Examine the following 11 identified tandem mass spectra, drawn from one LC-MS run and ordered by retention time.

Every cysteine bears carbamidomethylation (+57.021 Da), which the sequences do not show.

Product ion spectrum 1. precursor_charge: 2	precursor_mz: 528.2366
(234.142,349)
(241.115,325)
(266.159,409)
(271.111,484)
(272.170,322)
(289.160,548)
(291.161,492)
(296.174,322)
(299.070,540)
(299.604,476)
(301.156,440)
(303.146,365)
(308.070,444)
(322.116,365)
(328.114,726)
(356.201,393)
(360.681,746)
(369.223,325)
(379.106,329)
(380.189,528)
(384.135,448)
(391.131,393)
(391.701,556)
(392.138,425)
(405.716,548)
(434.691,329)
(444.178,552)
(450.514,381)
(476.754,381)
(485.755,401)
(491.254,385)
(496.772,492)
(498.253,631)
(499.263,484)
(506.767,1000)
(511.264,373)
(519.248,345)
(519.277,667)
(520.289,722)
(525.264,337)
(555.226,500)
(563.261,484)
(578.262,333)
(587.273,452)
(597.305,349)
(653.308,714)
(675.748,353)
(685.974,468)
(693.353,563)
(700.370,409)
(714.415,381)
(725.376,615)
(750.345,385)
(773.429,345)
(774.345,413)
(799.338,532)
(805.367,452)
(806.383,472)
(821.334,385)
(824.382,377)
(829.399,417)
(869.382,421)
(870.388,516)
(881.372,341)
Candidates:
  WACM[+15.9949]VTGSK [probable]
Monoisotopic mass: 1054.4576 Da
Backbone bonds with an ion: 3 of 8
Protein match: Adhesion G protein-coupled receptor E5 (Adgre5, Q9Z0M6)
Assignments: 234.142 y2 | 291.161 y3 | 869.382 y8

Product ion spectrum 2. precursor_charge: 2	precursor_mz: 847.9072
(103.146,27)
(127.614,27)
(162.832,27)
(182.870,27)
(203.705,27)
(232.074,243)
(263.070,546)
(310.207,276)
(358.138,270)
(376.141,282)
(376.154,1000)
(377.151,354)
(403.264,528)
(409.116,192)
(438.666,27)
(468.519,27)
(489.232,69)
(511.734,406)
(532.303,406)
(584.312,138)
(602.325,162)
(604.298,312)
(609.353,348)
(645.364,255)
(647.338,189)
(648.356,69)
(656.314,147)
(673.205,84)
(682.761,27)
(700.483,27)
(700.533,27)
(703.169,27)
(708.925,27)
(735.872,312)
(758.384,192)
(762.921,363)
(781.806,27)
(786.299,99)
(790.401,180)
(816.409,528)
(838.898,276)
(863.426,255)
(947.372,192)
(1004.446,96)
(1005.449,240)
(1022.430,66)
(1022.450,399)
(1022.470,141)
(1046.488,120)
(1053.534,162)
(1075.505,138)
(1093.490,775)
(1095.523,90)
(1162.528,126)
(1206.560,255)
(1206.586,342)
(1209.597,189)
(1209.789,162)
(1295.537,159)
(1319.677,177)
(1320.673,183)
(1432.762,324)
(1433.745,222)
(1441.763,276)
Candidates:
  DM[+15.9949]LLLACSQDEQKK [confident]
Monoisotopic mass: 1693.8015 Da
Backbone bonds with an ion: 9 of 13
Protein match: Rho-associated protein kinase 1 (Rock1, P70335)
Assignments: 232.074 int(AC) | 263.070 b2 | 358.138 b3-H2O | 376.154 b3 | 403.264 y3 | 489.232 b4 | 511.734 y8++ | 532.303 y4 | 584.312 b5-H2O | 602.325 b5 | 647.338 y5 | 790.401 y13++ | 838.898 precursor-H2O++ | 1004.446 y8-H2O | 1005.449 y8-NH3 | 1022.450 y8 | 1075.505 y9-H2O | 1093.490 y9 | 1206.586 y10 | 1319.677 y11 | 1320.673 y11 M+1 | 1432.762 y12

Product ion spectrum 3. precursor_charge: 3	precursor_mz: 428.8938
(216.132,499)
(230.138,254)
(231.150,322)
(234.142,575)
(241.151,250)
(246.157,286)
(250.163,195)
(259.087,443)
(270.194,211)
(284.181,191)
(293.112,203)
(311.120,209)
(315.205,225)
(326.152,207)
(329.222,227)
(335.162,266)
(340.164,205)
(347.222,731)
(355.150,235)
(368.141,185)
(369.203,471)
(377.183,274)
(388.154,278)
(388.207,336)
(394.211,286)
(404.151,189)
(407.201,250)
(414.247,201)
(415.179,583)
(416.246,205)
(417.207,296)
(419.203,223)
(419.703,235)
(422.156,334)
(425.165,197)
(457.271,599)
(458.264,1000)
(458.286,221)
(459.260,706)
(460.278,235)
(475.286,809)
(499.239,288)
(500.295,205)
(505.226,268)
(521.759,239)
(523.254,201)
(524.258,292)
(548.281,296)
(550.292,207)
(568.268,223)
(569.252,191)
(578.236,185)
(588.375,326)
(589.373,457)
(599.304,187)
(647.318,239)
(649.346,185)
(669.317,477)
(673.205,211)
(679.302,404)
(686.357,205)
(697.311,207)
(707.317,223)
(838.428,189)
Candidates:
  FKEEYIQLSK [probable]
Monoisotopic mass: 1283.6762 Da
Backbone bonds with an ion: 4 of 9
Protein match: Plasminogen activator inhibitor 2, macrophage (Serpinb2, P12388)
Assignments: 216.132 y2-H2O | 234.142 y2 | 329.222 y3-H2O | 340.164 b5-H2O++ | 347.222 y3 | 457.271 y4-H2O | 458.264 y4-NH3 | 475.286 y4 | 588.375 y5 | 669.317 a5 | 679.302 b5-H2O | 697.311 b5

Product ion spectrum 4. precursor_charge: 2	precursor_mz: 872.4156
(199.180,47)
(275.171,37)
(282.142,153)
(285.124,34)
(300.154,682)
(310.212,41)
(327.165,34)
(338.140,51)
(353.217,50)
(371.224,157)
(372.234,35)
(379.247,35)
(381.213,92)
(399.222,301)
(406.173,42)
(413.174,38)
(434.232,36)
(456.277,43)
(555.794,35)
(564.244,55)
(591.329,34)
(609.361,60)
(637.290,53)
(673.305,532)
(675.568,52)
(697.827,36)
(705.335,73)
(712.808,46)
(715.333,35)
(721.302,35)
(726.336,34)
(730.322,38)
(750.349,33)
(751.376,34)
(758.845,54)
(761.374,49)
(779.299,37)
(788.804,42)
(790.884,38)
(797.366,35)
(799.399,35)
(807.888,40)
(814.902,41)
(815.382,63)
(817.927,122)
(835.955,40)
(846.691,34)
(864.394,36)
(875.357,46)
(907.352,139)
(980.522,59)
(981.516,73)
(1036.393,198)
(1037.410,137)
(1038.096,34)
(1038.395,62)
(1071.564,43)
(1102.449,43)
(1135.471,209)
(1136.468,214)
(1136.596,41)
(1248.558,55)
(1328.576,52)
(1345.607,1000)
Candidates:
  EVAVPIVENNDCEQK [confident]
Monoisotopic mass: 1742.8145 Da
Backbone bonds with an ion: 9 of 14
Assignments: 275.171 y2 | 282.142 b3-H2O | 300.154 b3 | 310.212 int(VPI) | 381.213 b4-H2O | 399.222 b4 | 564.244 y4 | 609.361 b6 | 673.305 y11++ | 807.888 y14++ | 907.352 y7 | 1036.393 y8 | 1135.471 y9 | 1136.468 y9 M+1 | 1248.558 y10 | 1328.576 y11-NH3 | 1345.607 y11

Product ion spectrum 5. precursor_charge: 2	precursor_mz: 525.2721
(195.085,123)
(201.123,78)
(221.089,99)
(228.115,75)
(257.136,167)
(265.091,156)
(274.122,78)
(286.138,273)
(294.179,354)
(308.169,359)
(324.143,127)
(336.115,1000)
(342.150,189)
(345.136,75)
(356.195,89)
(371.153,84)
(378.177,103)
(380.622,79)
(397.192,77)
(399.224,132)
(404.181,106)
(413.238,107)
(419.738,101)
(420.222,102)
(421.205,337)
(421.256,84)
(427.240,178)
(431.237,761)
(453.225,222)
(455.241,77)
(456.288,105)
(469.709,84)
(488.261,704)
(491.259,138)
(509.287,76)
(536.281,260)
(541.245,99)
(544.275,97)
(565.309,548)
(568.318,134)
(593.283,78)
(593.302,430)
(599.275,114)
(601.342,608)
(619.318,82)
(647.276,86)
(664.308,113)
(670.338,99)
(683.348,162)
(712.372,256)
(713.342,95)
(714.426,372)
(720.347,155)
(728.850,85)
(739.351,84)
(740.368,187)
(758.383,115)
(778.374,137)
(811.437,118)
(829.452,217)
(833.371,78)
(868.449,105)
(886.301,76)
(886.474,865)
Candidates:
  YGDLLGHFK [confident]
Monoisotopic mass: 1048.5342 Da
Backbone bonds with an ion: 7 of 8
Protein match: Bis(monoacylglycero)phosphate synthase CLN5 (Cln5, Q3UMW8)
Assignments: 195.085 int(GH) | 221.089 b2 | 286.138 int(GDL) | 294.179 y2 | 308.169 int(LGH) | 336.115 b3 | 399.224 int(GDLL) | 421.256 int(LLGH) | 431.237 y3 | 488.261 y4 | 544.275 b5-H2O | 601.342 y5 | 714.426 y6 | 811.437 y7-H2O | 829.452 y7 | 886.474 y8

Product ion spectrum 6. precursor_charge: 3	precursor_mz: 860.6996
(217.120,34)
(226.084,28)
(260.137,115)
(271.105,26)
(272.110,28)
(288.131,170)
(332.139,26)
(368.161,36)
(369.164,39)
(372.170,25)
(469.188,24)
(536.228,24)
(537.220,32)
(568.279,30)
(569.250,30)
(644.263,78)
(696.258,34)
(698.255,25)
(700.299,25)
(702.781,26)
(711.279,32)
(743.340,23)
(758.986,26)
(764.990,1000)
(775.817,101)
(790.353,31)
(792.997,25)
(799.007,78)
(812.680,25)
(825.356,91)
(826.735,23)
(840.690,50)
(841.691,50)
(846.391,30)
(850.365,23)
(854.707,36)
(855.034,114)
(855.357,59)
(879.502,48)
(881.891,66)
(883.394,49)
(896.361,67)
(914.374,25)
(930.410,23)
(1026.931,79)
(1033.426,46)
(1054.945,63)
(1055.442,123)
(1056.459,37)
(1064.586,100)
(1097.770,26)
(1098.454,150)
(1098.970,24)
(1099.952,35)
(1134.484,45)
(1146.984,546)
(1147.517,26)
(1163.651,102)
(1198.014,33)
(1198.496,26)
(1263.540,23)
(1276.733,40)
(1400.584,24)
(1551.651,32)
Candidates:
  WTPSGCEIVEASETHTVCSCNR [confident]
Monoisotopic mass: 2579.0839 Da
Backbone bonds with an ion: 12 of 21
Protein match: Adhesion G protein-coupled receptor E1 (Adgre1, Q61549)
Assignments: 260.137 a2 | 288.131 b2 | 536.228 y4 | 696.258 y5 | 702.781 y12-NH3++ | 764.990 y20+++ | 775.817 y13++ | 825.356 y14++ | 854.707 precursor-H2O+++ | 855.034 precursor-NH3+++ | 881.891 y15++ | 896.361 y7 | 1033.426 y8 | 1054.945 y18++ | 1055.442 y18++ M+1 | 1098.454 y19++ | 1134.484 y9 | 1146.984 y20++ | 1263.540 y10

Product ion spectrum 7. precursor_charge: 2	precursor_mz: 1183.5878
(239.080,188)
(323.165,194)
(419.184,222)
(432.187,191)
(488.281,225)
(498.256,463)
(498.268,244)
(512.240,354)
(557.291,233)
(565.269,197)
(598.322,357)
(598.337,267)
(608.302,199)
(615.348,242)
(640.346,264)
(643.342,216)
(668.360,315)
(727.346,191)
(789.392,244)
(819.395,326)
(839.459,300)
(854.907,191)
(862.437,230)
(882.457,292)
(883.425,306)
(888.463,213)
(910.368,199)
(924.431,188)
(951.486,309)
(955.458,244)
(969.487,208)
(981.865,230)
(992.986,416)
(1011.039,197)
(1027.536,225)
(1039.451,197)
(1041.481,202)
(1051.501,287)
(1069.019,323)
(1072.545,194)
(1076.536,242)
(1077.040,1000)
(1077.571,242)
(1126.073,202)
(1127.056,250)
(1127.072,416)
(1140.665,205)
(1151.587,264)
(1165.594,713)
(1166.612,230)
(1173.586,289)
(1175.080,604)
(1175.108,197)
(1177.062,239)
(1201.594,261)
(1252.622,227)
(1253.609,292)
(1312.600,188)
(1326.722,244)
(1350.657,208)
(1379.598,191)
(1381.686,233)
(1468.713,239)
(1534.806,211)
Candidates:
  DVPAFLQQSQSSGPGQAAVWHR [probable]
Monoisotopic mass: 2365.1563 Da
Backbone bonds with an ion: 7 of 21
Protein match: 26S proteasome non-ATPase regulatory subunit 13 (Psmd13, Q9WVJ2)
Assignments: 498.256 y3 | 512.240 b5-H2O | 615.348 a6 | 643.342 b6 | 668.360 y5 | 789.392 y15-H2O++ | 969.487 b9-NH3 | 1076.536 y20++ | 1126.073 y21++ | 1165.594 y11 | 1173.586 a11 | 1175.080 precursor-NH3++ | 1201.594 b11 | 1252.622 y12

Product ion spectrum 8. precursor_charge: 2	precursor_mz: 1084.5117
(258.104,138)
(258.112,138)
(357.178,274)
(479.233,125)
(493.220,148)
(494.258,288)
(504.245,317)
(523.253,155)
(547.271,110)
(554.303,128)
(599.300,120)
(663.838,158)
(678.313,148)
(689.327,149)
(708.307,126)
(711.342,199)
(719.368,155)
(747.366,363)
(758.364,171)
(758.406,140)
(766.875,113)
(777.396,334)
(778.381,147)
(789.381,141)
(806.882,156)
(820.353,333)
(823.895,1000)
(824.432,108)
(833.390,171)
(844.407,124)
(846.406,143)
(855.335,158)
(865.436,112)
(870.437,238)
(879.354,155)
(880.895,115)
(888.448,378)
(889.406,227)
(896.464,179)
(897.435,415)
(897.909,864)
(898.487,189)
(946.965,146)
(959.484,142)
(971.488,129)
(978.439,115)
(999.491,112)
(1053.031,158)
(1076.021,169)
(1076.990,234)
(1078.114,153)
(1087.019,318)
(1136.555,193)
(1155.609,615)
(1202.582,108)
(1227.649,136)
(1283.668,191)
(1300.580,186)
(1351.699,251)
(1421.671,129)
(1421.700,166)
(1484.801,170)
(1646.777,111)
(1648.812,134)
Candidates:
  TSSVFPQPTSPAFLNTGNM[+15.9949]R [probable]
Monoisotopic mass: 2167.0368 Da
Backbone bonds with an ion: 8 of 19
Protein match: Tyrosine-protein kinase Fgr (Fgr, P14234)
Assignments: 258.112 b3-H2O | 357.178 b4-H2O | 493.220 y4 | 504.245 b5-H2O | 708.307 y6 | 711.342 y13++ | 719.368 a7 | 747.366 b7 | 766.875 y14-NH3++ | 823.895 y15++ | 844.407 b8 | 865.436 y16-CH4SO++ | 888.448 y16-H2O++ | 897.435 y16++ | 946.965 y17++ | 1076.021 precursor-NH3++ | 1136.555 y10 | 1421.671 y13 | 1646.777 y15

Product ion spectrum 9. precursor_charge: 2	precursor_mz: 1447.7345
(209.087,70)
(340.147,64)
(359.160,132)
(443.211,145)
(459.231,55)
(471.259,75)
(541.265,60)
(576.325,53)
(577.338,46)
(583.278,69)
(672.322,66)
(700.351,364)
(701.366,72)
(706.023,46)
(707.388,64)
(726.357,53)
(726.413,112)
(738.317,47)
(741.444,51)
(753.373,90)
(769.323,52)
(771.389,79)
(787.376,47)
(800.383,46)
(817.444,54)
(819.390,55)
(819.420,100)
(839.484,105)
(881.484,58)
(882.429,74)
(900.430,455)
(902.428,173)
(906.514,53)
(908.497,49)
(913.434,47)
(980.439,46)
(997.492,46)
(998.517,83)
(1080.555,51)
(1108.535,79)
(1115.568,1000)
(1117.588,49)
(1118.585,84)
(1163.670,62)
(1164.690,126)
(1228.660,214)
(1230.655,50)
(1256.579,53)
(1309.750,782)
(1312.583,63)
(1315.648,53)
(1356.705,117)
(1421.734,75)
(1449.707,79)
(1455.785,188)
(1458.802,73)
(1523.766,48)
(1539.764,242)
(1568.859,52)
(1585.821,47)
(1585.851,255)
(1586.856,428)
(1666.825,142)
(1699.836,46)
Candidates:
  ELTQEVAEPEEAIVQIPQAGGENTITK [probable]
Monoisotopic mass: 2893.4557 Da
Backbone bonds with an ion: 11 of 26
Protein match: Leucine-rich repeat flightless-interacting protein 1 (Lrrfip1, Q3UZ39)
Assignments: 443.211 int(EEAI) | 576.325 y5 | 583.278 b5-H2O | 700.351 b6 | 753.373 b7-H2O | 771.389 b7 | 819.420 y8 | 882.429 b8-H2O | 900.430 b8 | 980.439 b9-NH3 | 997.492 b9 | 1108.535 b10-H2O | 1115.568 y11 | 1228.660 y12 | 1356.705 y13 | 1455.785 y14 | 1568.859 y15 | 1666.825 b15

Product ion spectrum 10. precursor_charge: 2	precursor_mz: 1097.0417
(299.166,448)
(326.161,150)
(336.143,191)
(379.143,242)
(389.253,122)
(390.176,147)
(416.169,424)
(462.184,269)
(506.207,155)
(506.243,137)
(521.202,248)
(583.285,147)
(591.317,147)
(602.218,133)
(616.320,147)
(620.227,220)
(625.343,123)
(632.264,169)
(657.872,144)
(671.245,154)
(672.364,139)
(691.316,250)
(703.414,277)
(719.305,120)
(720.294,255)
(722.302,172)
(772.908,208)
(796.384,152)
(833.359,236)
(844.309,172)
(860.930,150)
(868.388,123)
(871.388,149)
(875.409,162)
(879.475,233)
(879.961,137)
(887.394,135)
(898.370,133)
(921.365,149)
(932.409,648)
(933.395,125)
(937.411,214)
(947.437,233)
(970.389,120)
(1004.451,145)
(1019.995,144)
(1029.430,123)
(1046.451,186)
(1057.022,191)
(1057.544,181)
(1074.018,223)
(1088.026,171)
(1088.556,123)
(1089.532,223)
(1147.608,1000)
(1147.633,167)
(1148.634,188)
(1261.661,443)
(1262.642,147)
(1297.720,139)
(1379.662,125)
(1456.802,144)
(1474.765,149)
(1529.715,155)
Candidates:
  ASCVSDVNVNPTM[+15.9949]VISNTLR [probable]
Monoisotopic mass: 2192.0566 Da
Backbone bonds with an ion: 7 of 19
Assignments: 389.253 y3 | 602.218 b6-H2O | 620.227 b6 | 672.364 y12-NH3++ | 703.414 y6 | 719.305 b7 | 833.359 b8 | 932.409 b9 | 1029.430 b10-NH3 | 1046.451 b10 | 1088.026 precursor-H2O++ | 1147.608 y10 | 1261.661 y11 | 1474.765 y13

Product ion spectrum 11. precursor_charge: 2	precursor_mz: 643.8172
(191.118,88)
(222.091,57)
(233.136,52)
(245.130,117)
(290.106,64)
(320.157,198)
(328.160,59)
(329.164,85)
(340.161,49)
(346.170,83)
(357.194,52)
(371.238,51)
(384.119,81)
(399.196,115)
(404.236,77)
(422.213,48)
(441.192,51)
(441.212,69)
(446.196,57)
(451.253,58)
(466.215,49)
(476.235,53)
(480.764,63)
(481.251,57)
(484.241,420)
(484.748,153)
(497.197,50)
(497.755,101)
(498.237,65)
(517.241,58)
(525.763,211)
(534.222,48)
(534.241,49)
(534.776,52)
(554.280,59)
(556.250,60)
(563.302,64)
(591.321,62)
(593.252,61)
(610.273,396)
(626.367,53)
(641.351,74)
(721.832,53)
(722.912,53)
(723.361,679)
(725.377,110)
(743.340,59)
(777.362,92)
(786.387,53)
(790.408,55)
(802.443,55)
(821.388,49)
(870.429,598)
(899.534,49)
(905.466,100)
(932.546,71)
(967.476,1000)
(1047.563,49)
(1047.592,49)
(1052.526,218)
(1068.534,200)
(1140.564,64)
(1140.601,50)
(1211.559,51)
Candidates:
  FATPFLCQFR [confident]
Monoisotopic mass: 1285.6278 Da
Backbone bonds with an ion: 5 of 9
Protein match: Lipid droplet-associated hydrolase (Ldah, Q8BVA5)
Assignments: 191.118 a2 | 245.130 int(PF) | 320.157 b3 | 399.196 b4-H2O | 484.241 y7++ | 525.763 y8-H2O++ | 534.776 y8++ | 593.252 y4-NH3 | 610.273 y4 | 723.361 y5 | 870.429 y6 | 967.476 y7 | 1068.534 y8

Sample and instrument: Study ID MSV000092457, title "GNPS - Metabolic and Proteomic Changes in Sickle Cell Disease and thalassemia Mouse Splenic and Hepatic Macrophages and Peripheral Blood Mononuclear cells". The sample was sourced from Mus musculus. Digest: trypsin. The mass spectrometer was timsTOF Pro 2.